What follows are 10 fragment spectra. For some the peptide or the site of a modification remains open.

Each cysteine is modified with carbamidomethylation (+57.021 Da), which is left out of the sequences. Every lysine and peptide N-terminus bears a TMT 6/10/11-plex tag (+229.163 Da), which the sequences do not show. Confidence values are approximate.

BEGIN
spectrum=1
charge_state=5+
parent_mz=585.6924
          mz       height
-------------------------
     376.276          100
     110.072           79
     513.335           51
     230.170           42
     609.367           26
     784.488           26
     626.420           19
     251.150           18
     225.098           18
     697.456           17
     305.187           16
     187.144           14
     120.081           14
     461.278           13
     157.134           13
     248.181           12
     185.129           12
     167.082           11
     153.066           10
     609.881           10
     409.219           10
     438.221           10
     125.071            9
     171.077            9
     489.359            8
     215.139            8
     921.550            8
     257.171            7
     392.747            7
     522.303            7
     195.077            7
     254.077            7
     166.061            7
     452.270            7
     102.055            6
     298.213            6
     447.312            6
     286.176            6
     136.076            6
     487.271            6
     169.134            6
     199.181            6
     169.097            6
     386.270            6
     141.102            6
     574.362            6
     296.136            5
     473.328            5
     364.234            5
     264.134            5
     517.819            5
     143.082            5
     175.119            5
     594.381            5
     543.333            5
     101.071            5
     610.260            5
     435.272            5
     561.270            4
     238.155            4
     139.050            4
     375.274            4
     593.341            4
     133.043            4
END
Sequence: unidentified

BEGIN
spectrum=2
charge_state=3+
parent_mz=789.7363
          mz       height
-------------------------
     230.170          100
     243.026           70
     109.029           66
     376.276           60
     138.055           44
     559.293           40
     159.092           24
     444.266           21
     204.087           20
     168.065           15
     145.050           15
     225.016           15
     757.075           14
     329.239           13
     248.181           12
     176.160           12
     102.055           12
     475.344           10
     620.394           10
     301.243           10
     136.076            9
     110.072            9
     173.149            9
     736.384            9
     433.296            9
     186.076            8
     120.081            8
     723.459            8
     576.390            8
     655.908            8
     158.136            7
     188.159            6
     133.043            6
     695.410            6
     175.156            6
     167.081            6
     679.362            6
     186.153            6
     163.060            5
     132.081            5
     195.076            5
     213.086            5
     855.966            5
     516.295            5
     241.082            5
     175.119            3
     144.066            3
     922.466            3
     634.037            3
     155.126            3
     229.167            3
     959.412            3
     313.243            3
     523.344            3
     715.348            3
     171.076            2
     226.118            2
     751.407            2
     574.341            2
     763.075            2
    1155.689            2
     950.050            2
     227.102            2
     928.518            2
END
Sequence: VDDSS[Phospho]EDKTEFTVK 70%; VDDS[Phospho]SEDKTEFTVK 30%
Ions assigned for the first candidate: 102.055: E immonium, 120.081: F immonium, 230.170: tag ion, 301.243: a1, 329.239: b1, 376.276: y1, 444.266: b2, 475.344: y2, 559.293: b3, 574.341: internal DKT, 576.390: y3, 655.908: y7++, 715.348: b5-H3PO4, 723.459: y4, 757.075: parent-H3PO4+++, 855.966: y11-H3PO4++, 959.412: b7-H3PO4

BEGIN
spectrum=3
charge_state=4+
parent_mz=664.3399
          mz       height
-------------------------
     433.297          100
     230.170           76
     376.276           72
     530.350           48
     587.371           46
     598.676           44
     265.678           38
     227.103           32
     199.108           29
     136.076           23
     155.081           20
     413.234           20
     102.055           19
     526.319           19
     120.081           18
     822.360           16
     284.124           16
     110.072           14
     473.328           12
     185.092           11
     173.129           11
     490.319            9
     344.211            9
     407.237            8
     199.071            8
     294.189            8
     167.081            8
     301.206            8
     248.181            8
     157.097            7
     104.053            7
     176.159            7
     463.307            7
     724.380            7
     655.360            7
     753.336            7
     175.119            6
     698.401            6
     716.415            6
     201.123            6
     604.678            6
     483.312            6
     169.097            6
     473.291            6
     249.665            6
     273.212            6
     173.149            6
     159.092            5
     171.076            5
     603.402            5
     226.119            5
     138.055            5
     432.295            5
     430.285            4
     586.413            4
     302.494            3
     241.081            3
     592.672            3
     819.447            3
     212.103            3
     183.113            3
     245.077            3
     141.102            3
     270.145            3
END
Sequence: NS[Phospho]LESISSIDRELSPEGPGK isolated at M+1 99%
Modifications: phosphorylation on S2
Formula: C104[13C]8H188N27[15N]2O42P
Ions assigned: 102.055: E immonium, 155.081: internal GP, 157.097: internal SP-CO, 167.081: internal SP-H2O, 173.129: internal SI-CO, 183.113: internal SI-H2O, 185.092: internal SP, 199.108: internal PE-CO, 201.123: internal SI, 212.103: internal GPG, 227.103: internal PE, 230.170: tag ion, 265.678: y3++, 284.124: internal PEG, 294.189: y4++, 344.211: b1, 376.276: y1, 407.237: y6++, 413.234: b2-H3PO4, 433.297: y2, 526.319: b3-H3PO4, 530.350: y3, 587.371: y4, 655.360: b4-H3PO4, 698.401: y5-H2O, 716.415: y5, 753.336: b4, 822.360: b5-H2O

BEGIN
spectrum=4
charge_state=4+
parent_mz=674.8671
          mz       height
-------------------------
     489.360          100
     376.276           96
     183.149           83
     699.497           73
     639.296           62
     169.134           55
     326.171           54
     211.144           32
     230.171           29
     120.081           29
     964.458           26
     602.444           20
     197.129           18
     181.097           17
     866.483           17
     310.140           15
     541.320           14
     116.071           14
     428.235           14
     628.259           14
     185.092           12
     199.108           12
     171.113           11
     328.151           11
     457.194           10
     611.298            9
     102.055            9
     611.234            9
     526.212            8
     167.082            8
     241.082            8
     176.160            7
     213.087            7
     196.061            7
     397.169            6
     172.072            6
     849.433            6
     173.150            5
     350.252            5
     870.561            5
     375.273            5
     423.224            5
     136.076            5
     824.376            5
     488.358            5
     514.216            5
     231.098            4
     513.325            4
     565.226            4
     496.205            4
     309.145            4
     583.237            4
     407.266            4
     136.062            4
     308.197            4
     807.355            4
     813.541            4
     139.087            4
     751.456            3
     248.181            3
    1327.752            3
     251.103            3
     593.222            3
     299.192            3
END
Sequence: S[Phospho]ELPLDPLPVPTEEGNPLLK 99%
Modifications: phosphorylation on S1
Formula: C114[13C]8H201N24[15N]2O39P
Ions assigned: 102.055: E immonium, 169.134: internal PV-CO, 171.113: internal PT-CO, 172.072: internal GN, 181.097: internal PT-H2O, 183.149: internal LP-CO, 185.092: internal DP-CO, 197.129: internal PV, 199.108: internal PT, 211.144: internal LP, 213.087: internal DP, 230.171: tag ion, 231.098: internal TE, 308.197: internal PLP, 310.140: internal PTE-H2O, 326.171: internal PLD, 328.151: internal PTE, 350.252: y4++, 376.276: y1, 397.169: b1, 407.266: internal PLPV, 423.224: internal PLDP, 428.235: b2-H3PO4, 457.194: internal PTEE, 489.360: y2, 514.216: internal PTEEG, 526.212: b2, 541.320: b3-H3PO4, 602.444: y3, 611.298: a3, 628.259: internal PTEEGN, 639.296: b3, 699.497: y4, 751.456: b5-H3PO4, 813.541: y5, 849.433: b5, 866.483: b6-H3PO4, 870.561: y6, 964.458: b6

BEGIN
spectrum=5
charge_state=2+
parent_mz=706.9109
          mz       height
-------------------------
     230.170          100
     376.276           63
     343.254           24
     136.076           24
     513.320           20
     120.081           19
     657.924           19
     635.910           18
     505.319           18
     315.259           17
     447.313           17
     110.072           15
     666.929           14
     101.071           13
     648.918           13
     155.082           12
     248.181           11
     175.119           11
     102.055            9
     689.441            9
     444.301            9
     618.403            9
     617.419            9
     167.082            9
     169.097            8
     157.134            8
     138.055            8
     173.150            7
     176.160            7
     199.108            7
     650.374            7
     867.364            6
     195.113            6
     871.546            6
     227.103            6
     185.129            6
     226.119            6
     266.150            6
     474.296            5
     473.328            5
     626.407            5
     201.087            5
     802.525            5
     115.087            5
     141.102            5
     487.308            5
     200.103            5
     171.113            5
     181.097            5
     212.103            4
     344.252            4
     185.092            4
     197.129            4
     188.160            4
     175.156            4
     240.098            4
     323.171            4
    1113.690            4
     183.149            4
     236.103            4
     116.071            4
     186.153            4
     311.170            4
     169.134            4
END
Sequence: LTIS[Phospho]ALEK 95%
Modifications: phosphorylation on S4
Formula: C55[13C]8H112N11[15N]2O20P
Ions assigned: 102.055: E immonium, 230.170: tag ion, 315.259: a1, 343.254: b1, 344.252: b1 isotope, 376.276: y1, 444.301: b2, 487.308: y2-H2O, 505.319: y2, 618.403: y3, 626.407: b4-H3PO4, 657.924: parent-H3PO4++, 689.441: y4, 871.546: y6-H3PO4

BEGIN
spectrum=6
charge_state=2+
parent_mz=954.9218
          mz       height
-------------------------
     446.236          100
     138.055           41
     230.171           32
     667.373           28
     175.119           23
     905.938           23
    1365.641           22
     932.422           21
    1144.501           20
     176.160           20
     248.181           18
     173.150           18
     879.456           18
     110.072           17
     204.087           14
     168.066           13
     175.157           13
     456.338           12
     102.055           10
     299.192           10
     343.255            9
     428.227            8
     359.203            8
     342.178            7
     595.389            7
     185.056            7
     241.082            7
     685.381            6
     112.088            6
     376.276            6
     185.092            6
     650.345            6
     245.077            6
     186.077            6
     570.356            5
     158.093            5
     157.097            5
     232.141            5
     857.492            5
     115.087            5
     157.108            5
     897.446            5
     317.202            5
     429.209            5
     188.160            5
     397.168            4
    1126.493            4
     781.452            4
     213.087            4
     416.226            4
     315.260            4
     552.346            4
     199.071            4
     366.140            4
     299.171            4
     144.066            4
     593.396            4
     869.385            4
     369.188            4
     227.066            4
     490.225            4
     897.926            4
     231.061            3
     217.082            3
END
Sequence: S[Phospho]PRDPDANWDSPSR 99%
Modifications: phosphorylation on S1
Formula: C74[13C]4H119N23[15N]O30P
Ions assigned: 112.088: R-NH3 immonium, 157.097: internal SP-CO, 157.108: y1-H2O, 158.093: y1-NH3, 175.119: y1, 185.092: internal SP, 213.087: internal DP, 230.171: tag ion, 342.178: y3-NH3, 359.203: y3, 369.188: internal PRD, 397.168: b1, 428.227: y4-H2O, 429.209: y4-NH3, 446.236: y4, 552.346: b3-H3PO4, 667.373: b4-H3PO4, 879.456: b6-H3PO4, 905.938: parent-H3PO4++, 932.422: y8, 1126.493: y10-H2O, 1144.501: y10, 1365.641: b10-H3PO4

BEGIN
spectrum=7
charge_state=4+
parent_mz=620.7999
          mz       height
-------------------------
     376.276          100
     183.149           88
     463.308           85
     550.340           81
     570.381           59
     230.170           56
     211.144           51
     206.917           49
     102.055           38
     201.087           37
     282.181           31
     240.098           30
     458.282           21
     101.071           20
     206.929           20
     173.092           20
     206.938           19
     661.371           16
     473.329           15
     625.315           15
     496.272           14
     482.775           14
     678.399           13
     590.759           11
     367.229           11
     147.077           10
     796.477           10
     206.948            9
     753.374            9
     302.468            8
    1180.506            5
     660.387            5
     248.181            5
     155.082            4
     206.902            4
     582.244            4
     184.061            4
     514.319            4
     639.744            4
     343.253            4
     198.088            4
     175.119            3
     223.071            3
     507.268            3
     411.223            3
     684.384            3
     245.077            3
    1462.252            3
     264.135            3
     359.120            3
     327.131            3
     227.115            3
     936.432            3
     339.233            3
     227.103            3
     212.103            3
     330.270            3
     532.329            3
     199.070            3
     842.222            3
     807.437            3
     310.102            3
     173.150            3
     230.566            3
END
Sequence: HEEQS[Phospho]NEDIPIAEQSSK isolated at M+1 99%
Modifications: phosphorylation on S5
Formula: C95[13C]8H166N25[15N]2O41P
Ions assigned: 101.071: Q immonium, 102.055: E immonium, 230.170: tag ion, 282.181: internal PIA, 339.233: a1, 359.120: internal NED, 367.229: b1, 376.276: y1, 411.223: internal PIAE, 463.308: y2, 496.272: b2, 532.329: y3-H2O, 550.340: y3, 590.759: b8-H3PO4++, 625.315: b3, 639.744: b8++, 660.387: y4-H2O, 661.371: y4-NH3, 678.399: y4, 753.374: b4, 807.437: y5, 936.432: b6-H3PO4, 1180.506: b8-H3PO4

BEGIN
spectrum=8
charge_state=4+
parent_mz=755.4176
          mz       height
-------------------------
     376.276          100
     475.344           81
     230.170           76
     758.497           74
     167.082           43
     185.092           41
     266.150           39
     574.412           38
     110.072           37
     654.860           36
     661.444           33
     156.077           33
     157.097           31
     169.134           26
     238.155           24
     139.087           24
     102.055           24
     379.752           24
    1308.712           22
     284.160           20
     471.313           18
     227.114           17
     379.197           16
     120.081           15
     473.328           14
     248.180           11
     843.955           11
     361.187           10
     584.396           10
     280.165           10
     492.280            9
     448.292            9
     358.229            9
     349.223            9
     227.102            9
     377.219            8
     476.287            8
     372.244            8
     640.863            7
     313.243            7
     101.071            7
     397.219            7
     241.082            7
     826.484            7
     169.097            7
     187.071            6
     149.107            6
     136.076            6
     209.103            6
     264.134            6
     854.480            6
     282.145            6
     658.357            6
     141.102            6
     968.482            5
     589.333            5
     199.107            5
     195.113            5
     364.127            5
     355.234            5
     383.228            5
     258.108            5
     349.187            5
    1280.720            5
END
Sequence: unassigned

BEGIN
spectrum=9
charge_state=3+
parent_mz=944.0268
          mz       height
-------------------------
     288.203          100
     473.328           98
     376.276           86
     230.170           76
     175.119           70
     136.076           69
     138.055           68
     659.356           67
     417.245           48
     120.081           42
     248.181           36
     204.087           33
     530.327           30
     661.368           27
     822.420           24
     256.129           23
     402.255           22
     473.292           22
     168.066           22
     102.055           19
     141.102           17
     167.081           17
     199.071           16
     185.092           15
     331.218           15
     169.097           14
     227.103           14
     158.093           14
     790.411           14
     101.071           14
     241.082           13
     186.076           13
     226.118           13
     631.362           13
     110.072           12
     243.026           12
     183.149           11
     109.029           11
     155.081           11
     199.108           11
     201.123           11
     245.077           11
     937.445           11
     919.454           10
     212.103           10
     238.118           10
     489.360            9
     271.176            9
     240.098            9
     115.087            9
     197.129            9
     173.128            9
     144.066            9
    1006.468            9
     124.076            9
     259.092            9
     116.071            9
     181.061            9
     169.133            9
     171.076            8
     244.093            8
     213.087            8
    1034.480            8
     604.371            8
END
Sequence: TAAGEYDS[Phospho]VS[Phospho]ES[Phospho]EDEEMLEIR isolated at M+1 99%
Modifications: phosphorylation on S8, phosphorylation on S10 and phosphorylation on S12
Formula: C104[13C]4H173N25[15N]O54P3S
Ions assigned: 102.055: E immonium, 136.076: Y immonium, 158.093: y1-NH3, 175.119: y1, 230.170: tag ion, 271.176: y2-NH3, 288.203: y2, 331.218: b1, 402.255: b2, 417.245: y3, 473.292: b3, 631.362: a5, 659.356: b5, 661.368: y5, 790.411: y6, 822.420: b6, 919.454: y7, 937.445: b7, 1006.468: b8-H3PO4, 1034.480: y8

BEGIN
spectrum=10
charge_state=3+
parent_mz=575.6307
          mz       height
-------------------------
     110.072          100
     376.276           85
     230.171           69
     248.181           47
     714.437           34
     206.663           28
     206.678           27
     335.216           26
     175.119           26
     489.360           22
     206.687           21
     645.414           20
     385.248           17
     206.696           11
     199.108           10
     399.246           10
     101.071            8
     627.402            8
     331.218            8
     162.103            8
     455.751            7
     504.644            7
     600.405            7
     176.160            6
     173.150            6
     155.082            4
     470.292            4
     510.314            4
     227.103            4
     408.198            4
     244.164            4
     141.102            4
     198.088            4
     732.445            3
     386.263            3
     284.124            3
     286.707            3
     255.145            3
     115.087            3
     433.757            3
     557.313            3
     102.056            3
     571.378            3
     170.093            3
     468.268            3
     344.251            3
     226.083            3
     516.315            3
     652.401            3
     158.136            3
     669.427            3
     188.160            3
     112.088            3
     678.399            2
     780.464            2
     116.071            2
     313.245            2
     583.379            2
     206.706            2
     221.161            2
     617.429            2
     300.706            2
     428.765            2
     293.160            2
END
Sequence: RTIS[Phospho]QSSS[Phospho]LK 65%; RTIS[Phospho]QSS[Phospho]SLK 25%; RTIS[Phospho]QS[Phospho]SSLK 10%
Ions assigned for the first candidate: 101.071: Q immonium, 112.088: R-NH3 immonium, 230.171: tag ion, 244.164: b2++, 300.706: b3++, 335.216: b4-H3PO4++, 376.276: y1, 399.246: b5-H3PO4++, 470.292: b2-NH3, 489.360: y2, 583.379: b3-NH3, 600.405: b3, 645.414: y4-H3PO4, 669.427: b4-H3PO4, 732.445: y5-H3PO4

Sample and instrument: The sample is from Homo sapiens. Instrument: Q Exactive.